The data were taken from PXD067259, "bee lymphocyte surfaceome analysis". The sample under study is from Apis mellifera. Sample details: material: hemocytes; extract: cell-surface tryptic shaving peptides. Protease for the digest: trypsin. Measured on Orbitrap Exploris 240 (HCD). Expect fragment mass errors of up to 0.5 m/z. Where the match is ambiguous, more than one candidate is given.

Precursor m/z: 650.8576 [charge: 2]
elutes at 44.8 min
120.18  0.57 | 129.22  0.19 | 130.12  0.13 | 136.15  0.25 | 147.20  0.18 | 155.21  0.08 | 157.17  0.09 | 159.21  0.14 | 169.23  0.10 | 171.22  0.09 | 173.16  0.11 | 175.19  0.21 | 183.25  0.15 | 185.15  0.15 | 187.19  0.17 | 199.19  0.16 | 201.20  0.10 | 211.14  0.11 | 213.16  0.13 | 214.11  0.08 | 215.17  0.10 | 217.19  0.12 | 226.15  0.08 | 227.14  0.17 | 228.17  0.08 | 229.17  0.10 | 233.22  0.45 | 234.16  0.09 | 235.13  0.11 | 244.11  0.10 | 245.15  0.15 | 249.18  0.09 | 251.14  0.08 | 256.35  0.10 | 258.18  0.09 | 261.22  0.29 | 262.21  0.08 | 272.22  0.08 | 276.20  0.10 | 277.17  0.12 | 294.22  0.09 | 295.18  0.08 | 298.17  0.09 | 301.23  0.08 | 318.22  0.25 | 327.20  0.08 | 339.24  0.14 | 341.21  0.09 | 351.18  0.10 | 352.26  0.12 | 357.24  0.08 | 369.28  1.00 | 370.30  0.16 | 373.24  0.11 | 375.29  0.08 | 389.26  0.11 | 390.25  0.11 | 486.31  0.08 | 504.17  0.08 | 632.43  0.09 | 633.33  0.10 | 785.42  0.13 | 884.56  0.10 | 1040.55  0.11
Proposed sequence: FIGVVGMLDPPR (99%)
PTMs: none; Molecular formula: C60H97N15O15S; Monoisotopic mass: 1299.7009 Da; Precursor error: -0.2 ppm; Intensity explained: 36%; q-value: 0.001; From protein: Calcium-transporting ATPase (410371, A0A7M7GXB9); Organism: Apis mellifera; Measured neutral mass: 1299.701 Da; Order not fixed by the main ion series: F1-I2, G6-D9
Fragment assignments:
| m/z | ion |
|---|---|
| 175.19 | y1 +R |
| 272.22 | y2 +P |
| 369.28 | y3 +P |
| 785.42 | y7 |
| 884.56 | y8 +V |
| 1040.55 | y10 +GV |
| 261.22 | b2 +FI |
| 318.22 | b3 +G |
| 157.17 | y1-H2O |
| 351.18 | y3-H2O |
| 352.26 | y3-NH3 |
| 301.23 | b3-NH3 |
| 233.22 | a2 |
| 389.26 | a4 |
| 370.30 | y3 M+1 |